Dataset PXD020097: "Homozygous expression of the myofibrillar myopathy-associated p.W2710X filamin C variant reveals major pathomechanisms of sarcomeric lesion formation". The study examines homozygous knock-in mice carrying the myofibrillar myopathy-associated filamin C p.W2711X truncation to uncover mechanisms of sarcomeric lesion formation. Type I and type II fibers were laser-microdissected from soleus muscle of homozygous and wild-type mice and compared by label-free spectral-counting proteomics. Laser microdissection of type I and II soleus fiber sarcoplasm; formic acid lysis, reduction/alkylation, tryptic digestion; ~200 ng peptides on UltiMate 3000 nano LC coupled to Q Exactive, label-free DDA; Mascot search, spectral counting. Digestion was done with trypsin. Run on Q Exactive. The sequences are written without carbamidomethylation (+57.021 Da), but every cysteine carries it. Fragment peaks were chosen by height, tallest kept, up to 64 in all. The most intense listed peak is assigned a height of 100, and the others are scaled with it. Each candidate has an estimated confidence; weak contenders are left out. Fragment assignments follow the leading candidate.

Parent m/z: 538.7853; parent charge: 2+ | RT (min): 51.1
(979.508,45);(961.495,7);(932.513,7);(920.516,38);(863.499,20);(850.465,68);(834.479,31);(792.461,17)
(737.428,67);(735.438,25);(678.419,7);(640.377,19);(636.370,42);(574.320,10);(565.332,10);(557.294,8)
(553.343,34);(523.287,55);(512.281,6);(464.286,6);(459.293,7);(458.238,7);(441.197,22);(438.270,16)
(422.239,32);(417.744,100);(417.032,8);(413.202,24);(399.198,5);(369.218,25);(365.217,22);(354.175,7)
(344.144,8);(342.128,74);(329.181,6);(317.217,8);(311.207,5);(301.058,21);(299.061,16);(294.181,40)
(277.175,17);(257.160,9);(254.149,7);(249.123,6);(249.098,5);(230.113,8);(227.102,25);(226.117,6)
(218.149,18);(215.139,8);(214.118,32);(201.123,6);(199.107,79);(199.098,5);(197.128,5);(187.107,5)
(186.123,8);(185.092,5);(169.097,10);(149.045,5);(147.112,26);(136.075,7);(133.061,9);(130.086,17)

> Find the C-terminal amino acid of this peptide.
Lysine, i.e. K.

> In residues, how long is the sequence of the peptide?
Peptide length = 10 residues.

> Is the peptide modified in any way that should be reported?
Nope.

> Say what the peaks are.
147.112 y1 +K | 294.181 y2 +F | 365.217 y3 +A | 422.239 y4 +G | 523.287 y5 +T | 636.370 y6 +I | 735.438 y7 +V | 850.465 y8 +D | 979.508 y9 +E | 227.102 b2 +PE | 342.128 b3 +D | 441.197 b4 +V | 130.086 y1-17 | 961.495 y9-18 | 199.107 a2 | 413.202 a4 | 197.128 int. IT-18 | 215.139 int. IT | 230.113 int. TGA | 344.144 int. EDV

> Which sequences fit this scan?
#1 PEDVITGAFK 99%

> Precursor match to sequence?
The theoretical value, m/z 538.7848, yields a relative error of +1.0 ppm.

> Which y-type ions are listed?
y1, y2, y3, y4, y5, y6, y7, y8 and y9.

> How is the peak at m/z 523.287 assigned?
The peak at m/z 523.287 belongs to y5, i.e. the last 5 residues (TGAFK), charge 1+.